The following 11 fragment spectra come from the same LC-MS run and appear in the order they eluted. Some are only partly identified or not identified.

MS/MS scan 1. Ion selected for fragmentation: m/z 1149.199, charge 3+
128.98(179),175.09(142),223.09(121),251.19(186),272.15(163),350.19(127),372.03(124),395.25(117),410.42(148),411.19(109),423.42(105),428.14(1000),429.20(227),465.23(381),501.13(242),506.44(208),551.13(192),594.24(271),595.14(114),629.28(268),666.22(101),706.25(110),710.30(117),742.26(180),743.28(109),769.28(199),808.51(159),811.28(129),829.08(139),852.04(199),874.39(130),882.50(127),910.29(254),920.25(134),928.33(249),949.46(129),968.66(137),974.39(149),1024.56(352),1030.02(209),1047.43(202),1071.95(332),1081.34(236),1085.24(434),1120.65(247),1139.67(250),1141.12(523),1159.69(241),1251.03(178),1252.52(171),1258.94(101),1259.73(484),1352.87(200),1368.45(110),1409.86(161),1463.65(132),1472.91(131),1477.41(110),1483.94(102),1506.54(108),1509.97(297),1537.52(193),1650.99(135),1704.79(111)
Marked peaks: 175.09 y1 +R, 428.14 y3 +PR, 272.15 y4 2+ +D, 1258.94 y21 2+, 1472.91 y25 2+, 1537.52 y26 2+ +E, 372.03 b3 +AYH, 501.13 b4 +E, 251.19 b4 2+, 629.28 b5 +Q, 742.26 b6 +L, 928.33 b8 +SV, 465.23 b8 2+, 1368.45 b12, 1030.02 y17-H2O 2+, 1463.65 y25-H2O 2+, 811.28 b7-H2O, 910.29 b8-H2O, 829.08 b15 2+ or b7, 429.20 y3 isotope, 743.28 b6 isotope
Proposed sequence: AYHEQLSVPEITNACFEYSNQM[+15.9949]VKCDPRR isolated at M+1
Probability correct: 80%

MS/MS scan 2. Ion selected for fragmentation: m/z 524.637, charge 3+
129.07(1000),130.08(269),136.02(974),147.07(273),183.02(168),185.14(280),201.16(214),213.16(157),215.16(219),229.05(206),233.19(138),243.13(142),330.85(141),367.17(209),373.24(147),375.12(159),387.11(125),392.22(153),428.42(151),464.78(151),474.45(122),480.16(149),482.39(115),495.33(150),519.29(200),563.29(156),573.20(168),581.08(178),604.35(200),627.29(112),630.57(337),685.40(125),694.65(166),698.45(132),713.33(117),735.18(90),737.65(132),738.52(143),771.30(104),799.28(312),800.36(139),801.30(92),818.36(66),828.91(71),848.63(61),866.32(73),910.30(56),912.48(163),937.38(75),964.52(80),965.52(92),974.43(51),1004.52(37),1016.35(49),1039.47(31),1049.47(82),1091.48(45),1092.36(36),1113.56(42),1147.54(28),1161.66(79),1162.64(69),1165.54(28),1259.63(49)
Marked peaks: 147.07 y1 +K, 367.17 y3 +GY, 480.16 y4 +L, 627.29 y5 +F, 698.45 y6 +A, 799.28 y7 +T, 912.48 y8 +L, 1049.47 y9 +H, 1259.63 y11 +PI, 630.57 y11 2+, 694.65 y12 2+ +K, 185.14 b2 +PS, 330.85 b6 2+, 387.11 b7 2+ +L, 713.33 b13 2+, 129.07 y1-H2O, 685.40 y12-H2O 2+, 392.22 b4-H2O, 495.33 a5, 136.02 imm Y, 800.36 y7 isotope
Proposed sequence: PSKPIHLTAFLGYK
Probability correct: 99%
Intensity explained: 51%

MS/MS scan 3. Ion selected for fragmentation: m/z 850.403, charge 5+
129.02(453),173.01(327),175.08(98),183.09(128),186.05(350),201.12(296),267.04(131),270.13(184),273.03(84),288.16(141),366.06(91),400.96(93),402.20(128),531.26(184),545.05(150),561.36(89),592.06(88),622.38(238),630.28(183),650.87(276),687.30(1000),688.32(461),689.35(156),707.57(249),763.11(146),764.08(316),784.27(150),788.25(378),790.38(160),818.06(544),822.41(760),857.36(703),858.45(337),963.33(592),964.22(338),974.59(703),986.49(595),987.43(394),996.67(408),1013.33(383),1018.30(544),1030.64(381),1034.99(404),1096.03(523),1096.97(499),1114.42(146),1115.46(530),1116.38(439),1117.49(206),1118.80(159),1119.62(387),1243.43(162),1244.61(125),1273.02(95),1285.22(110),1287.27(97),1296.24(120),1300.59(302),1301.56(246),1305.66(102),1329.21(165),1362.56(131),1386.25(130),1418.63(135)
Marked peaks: 175.08 y1 +R, 288.16 y2 +L, 402.20 y3 +N, 531.26 y4 +E, 630.28 y5 +V, 687.30 y6 +G, 400.96 y7 2+ +I, 857.36 y8 +G, 986.49 y9 +E, 1115.46 y10 +E, 622.38 y11 2+ +K, 1300.59 y12 +G, 650.87 y12 2+, 707.57 y13 2+ +I, 764.08 y14 2+ +I, 1096.03 y29 3+, 201.12 b2 +IS, 963.33 b9, 183.09 b2-H2O, 173.01 a2, 270.13 b3-H2O or y2-H2O, 688.32 y6 isotope, 858.45 y8 isotope, 964.22 b9 isotope, 987.43 y9 isotope, 1116.38 y10 isotope, 1301.56 y12 isotope
Proposed sequence: ISSM[+15.9949]NSAH[+15.9949]CEHVEDEGESRYVLTDIIGKEEGIGVENLR
Probability correct: 30%
Alternatives: ISSM[+15.9949]NSAHCEH[+15.9949]VEDEGESRYVLTDIIGKEEGIGVENLR (25%)
Localization is not certain.

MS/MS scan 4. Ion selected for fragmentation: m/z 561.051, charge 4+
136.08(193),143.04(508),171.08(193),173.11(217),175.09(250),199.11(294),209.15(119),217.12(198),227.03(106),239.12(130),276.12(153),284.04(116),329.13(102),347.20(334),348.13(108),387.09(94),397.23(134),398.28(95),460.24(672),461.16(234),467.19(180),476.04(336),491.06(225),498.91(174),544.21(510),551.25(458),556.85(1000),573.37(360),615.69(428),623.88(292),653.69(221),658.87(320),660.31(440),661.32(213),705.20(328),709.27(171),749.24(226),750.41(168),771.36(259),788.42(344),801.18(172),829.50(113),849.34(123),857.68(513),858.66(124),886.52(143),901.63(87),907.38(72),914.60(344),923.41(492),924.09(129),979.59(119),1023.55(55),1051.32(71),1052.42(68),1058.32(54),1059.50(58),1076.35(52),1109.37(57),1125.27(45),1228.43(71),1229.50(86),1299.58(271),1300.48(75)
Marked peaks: 175.09 y1 +R, 276.12 y2 +T, 347.20 y3 +A, 460.24 y4 +L, 573.37 y5 +L, 660.31 y6 +S, 788.42 y7 +Q, 498.91 y9 2+ +AH, 749.24 y13 2+, 857.68 y15 2+ +DT, 923.41 y16 2+ +M, 615.69 y16 3+, 979.59 y17 2+ +L, 653.69 y17 3+, 171.08 b2 +GL, 284.04 b3 +L, 397.23 b4 +L, 199.11 b4 2+, 658.87 b12 2+, 329.13 y3-H2O, 771.36 y7-NH3, 907.38 y8-H2O, 1299.58 b12-NH3, 143.04 a2, 556.85 prec-H2O 4+, 461.16 y4 isotope, 661.32 y6 isotope, 1300.48 b12-NH3 isotope
Proposed sequence: GLLLMDTTFRD[-18.0106]AHQSLLATR
Probability correct: 35%
Alternatives: GLLLMDTT[-18.0106]FRDAHQSLLATR (35%); GLLLMDT[-18.0106]TFRDAHQSLLATR (5%); GLLLMD[-18.0106]TTFRDAHQSLLATR (5%)
Localization is not certain.

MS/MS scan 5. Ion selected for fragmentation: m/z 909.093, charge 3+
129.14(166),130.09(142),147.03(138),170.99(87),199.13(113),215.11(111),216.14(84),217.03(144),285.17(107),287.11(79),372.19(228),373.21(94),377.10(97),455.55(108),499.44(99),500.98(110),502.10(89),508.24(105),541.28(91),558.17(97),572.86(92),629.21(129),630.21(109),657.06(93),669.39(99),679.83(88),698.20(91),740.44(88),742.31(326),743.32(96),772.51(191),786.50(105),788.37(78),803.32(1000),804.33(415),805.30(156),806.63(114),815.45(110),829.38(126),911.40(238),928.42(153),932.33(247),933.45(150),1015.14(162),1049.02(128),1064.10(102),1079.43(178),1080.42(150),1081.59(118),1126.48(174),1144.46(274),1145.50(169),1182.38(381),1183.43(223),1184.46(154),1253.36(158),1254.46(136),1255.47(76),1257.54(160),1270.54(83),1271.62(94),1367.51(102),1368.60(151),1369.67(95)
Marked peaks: 147.03 y1 +K, 803.32 y7, 932.33 y8 +E, 1079.43 y9 +F, 1182.38 y10 +C, 1253.36 y11 +A, 1367.51 y12 +N, 1049.02 y19 2+, 629.21 b5, 742.31 b6 +L, 829.38 b7 +S, 928.42 b8 +V, 508.24 b9 2+ +S, 1144.46 b10 +E, 572.86 b10 2+, 1257.54 b11 +I, 679.83 b12 2+ +T, 772.51 b14 2+ +NA, 217.03 b2-H2O, 911.40 b8-NH3, 1126.48 b10-H2O, 743.32 b6 isotope, 804.33 y7 isotope, 933.45 y8 isotope, 1080.42 y9 isotope, 1145.50 b10 isotope, 1183.43 y10 isotope, 1254.46 y11 isotope
Proposed sequence: AYHEQLSVSEITNACFEPANQM[+15.9949]VK
Probability correct: 55%
Alternatives: AYHEQLSVSEITNACFEP[+15.9949]ANQMVK (15%)
Localization is not certain.

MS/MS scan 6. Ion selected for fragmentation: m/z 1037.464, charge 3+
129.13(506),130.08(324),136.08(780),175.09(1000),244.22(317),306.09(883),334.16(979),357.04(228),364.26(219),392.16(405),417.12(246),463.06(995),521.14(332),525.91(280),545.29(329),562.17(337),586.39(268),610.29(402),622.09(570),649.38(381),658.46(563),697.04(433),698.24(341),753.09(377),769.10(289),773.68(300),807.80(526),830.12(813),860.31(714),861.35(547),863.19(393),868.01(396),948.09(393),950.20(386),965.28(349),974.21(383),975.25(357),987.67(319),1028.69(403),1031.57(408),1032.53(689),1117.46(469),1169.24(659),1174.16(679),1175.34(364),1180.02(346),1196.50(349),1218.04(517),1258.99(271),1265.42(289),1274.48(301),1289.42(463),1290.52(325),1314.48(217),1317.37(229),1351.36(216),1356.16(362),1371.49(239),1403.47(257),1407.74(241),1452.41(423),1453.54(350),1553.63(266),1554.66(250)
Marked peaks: 175.09 y1 +R, 417.12 y3 +LE, 545.29 y4 +Q, 658.46 y5 +L, 860.31 y7 +SD, 1032.53 y9 +GD, 1403.47 y12 +AYH, 830.12 y15 2+ +PTG, 1117.46 y20 2+, 334.16 b2 +FW, 463.06 b3 +E, 562.17 b4 +V, 1452.41 b12, 1314.48 y11-H2O, 306.09 a2, 1169.24 y10 or b21 2+, 1031.57 prec-H2O 3+, 136.08 imm Y, 1453.54 b12 isotope
Proposed sequence: FWEVISDEHGIDPTGAYHGDSDLQLER, carrying an aluminium ion in place of three protons (+23.958 Da) at an undetermined site
Probability correct: 90%
Protein's organism: Xenopus laevis

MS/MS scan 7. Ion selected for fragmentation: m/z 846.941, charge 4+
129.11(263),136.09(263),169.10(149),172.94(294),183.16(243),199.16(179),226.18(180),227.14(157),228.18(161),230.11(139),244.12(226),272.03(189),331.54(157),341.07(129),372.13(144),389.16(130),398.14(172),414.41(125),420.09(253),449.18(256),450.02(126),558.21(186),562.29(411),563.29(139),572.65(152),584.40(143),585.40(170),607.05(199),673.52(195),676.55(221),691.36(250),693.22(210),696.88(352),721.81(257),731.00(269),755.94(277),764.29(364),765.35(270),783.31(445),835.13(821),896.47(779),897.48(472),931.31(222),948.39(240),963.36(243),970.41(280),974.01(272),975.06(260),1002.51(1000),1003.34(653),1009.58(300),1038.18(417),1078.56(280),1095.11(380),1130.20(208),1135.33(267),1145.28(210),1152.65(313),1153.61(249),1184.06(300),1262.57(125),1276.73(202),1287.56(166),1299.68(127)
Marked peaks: 420.09 y4, 755.94 y14 2+, 835.13 y16 2+ +SA, 974.01 y18 2+ +YD, 1002.51 y19 2+ +G, 1038.18 y20 2+ +A, 1095.11 y21 2+ +N, 1152.65 y22 2+ +D, 341.07 b3 +ALR, 585.40 b5 +ML, 783.31 b7 +PT, 896.47 b8 +I, 1009.58 b9 +I, 129.11 y1-H2O, 1078.56 y10-H2O, 136.09 imm Y, 897.48 b8 isotope
Proposed sequence: ALRMLPTIIADNAGYDSADLVSQLRAAHSEGK isolated at M+1
Probability correct: 90%
Intensity explained: 40%

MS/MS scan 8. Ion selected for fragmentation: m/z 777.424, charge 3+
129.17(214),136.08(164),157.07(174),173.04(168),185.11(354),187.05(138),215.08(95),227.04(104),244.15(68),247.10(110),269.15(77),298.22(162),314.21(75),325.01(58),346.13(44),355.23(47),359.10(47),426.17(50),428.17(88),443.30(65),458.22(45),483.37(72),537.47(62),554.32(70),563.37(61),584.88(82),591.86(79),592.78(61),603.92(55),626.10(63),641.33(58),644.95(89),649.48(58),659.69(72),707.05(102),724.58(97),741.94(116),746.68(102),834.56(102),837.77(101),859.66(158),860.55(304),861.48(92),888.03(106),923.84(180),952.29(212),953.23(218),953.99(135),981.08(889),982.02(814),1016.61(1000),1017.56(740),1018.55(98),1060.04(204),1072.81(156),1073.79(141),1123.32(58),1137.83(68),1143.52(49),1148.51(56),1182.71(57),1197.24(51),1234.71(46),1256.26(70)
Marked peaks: 554.32 y4, 626.10 y10 2+, 746.68 y12 2+ +IE, 923.84 y16 2+, 981.08 y18 2+ +GG, 1016.61 y19 2+ +A, 185.11 b2 +AL, 298.22 b3 +I, 426.17 b5 +AG, 483.37 b6 +G, 953.23 b19 2+, 244.15 y2-H2O, 157.07 a2 or y1-H2O, 136.08 imm Y
Proposed sequence: ALIAGGGAPEIELSLRLNEYSR isolated at M+1
Probability correct: 99%
Intensity explained: 37%
Protein's organism: Xenopus laevis

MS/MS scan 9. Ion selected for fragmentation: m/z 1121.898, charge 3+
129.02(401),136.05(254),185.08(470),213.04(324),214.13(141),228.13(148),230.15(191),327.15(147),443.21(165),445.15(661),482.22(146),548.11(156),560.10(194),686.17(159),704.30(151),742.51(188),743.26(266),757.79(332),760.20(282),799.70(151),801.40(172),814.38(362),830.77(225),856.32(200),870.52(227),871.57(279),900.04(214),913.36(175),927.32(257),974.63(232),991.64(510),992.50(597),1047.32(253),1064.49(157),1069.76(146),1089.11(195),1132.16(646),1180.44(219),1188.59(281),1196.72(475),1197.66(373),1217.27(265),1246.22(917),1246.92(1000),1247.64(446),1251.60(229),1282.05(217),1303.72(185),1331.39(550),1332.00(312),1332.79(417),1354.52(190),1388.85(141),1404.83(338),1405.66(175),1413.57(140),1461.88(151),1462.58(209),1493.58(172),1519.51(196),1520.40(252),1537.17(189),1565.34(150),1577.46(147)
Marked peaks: 445.15 y5, 560.10 y6 +D, 1188.59 y12, 830.77 y16 2+, 1047.32 y20 2+, 1132.16 y22 2+ +GL, 1196.72 y23 2+ +E, 1246.22 y24 2+ +V, 1331.39 y26 2+ +GI, 1404.83 y27 2+ +F, 1461.88 y28 2+ +N, 1519.51 y29 2+ +D, 213.04 b2 +VI, 327.15 b3 +N, 1537.17 b29 2+, 129.02 y1-H2O, 686.17 b6-NH3, 856.32 b8-NH3, 185.08 a2, 743.26 b7-NH3 or y8-NH3, 760.20 y8 or b7, 136.05 imm Y
Proposed sequence: VINDNFGIVEGLMTTVHAYTATQKTVDGPSGK
Probability correct: 80%
Alternatives: VINDNFGIVEGLM[+15.9949]TTVHAFTATQKTVDGPSGK (10%)

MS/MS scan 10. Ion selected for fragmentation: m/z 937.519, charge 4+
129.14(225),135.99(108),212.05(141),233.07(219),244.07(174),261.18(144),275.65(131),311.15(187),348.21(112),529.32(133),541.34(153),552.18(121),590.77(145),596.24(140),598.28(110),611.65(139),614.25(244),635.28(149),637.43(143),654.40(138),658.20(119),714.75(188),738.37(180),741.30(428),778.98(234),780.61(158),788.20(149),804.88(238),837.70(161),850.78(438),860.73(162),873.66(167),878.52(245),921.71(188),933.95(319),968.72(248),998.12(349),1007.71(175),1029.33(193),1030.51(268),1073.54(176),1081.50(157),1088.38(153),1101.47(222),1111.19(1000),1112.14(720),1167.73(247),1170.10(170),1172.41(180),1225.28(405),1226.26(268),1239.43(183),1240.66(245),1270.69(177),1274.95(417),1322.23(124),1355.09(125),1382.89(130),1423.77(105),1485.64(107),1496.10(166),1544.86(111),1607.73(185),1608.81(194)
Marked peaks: 529.32 y4, 1607.73 y14, 968.72 y17 2+ +TKV, 741.30 y20 3+ +PGM, 1167.73 y21 2+ +L, 778.98 y21 3+, 1225.28 y22 2+ +D, 1274.95 y23 2+ +V, 921.71 y25 3+ +TL, 1101.47 y30 3+, 261.18 b2 +IF, 348.21 b3 +S, 1073.54 b30 3+, 541.34 b5-H2O, 233.07 a2, 658.20 y5 or b6, 1030.51 y28 3+ or b29 3+, 1111.19 y20 2+ or b31 3+, 1544.86 y28 2+ or b29 2+, 1608.81 y14 isotope
Proposed sequence: IFSPNVVNLTLVDLPGMTKVPVGDQPKDIEIQIR isolated at M+1
Probability correct: 85%
Intensity explained: 38%

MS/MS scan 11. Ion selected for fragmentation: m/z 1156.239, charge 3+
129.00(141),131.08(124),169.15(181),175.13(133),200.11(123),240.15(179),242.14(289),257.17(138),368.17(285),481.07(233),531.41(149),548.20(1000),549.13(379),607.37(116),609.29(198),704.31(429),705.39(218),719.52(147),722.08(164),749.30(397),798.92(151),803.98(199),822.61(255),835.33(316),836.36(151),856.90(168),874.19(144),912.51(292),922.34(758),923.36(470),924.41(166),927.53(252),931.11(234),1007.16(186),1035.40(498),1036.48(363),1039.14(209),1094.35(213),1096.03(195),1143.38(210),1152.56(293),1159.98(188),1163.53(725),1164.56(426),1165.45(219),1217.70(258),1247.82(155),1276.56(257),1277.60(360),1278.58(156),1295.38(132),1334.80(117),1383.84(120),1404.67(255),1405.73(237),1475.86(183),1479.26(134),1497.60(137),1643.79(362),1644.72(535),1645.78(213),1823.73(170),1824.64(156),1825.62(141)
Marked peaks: 175.13 y1 +R, 548.20 y4 +PLY, 835.33 y7 +MGV, 922.34 y8 +S, 1035.40 y9 +I, 1163.53 y10 +Q, 1276.56 y11 +L, 1404.67 y12 +Q, 1475.86 y13 +A, 1643.79 y15 +PA, 822.61 y15 2+, 1094.35 y20 2+, 242.14 b2 +LQ, 607.37 b5 +VEH, 1497.60 b13, 749.30 b13 2+, 798.92 b14 2+ +V, 1823.73 b16 +NL, 912.51 b16 2+, 1096.03 b20 2+, 1152.56 b21 2+ +L, 1143.38 b21-H2O 2+, 704.31 y6 or b6, 549.13 y4 isotope, 836.36 y7 isotope, 923.36 y8 isotope, 1036.48 y9 isotope, 1164.56 y10 isotope, 1405.73 y12 isotope, 1824.64 b16 isotope
Proposed sequence: LQVEHPCT[-18.0106]EM[+15.9949]ICDVNLPAAQLQISMGVPLYR
Probability correct: 45%
Alternatives: LQVEHPCTEM[+15.9949]ICD[-18.0106]VNLPAAQLQISMGVPLYR (20%); LQVEHPCTE[-18.0106]M[+15.9949]ICDVNLPAAQLQISMGVPLYR (20%)
Localization is not certain.
Protein's organism: Xenopus laevis

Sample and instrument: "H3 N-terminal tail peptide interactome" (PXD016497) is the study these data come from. This sample is of Xenopus laevis origin. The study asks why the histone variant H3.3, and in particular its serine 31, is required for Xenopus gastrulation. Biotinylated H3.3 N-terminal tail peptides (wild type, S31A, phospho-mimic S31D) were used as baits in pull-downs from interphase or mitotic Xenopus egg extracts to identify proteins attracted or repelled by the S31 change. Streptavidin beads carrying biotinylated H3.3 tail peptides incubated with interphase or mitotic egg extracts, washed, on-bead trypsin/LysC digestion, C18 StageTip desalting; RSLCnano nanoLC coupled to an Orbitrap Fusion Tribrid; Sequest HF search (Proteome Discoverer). Experimental condition: material: egg extract; extract: biotinylated H3.3 N-terminal tail peptide pull-down, streptavidin beads. Protease: trypsin. The data were collected using HCD fragmentation. Low-resolution MS/MS; allow 0.5 m/z on fragment masses.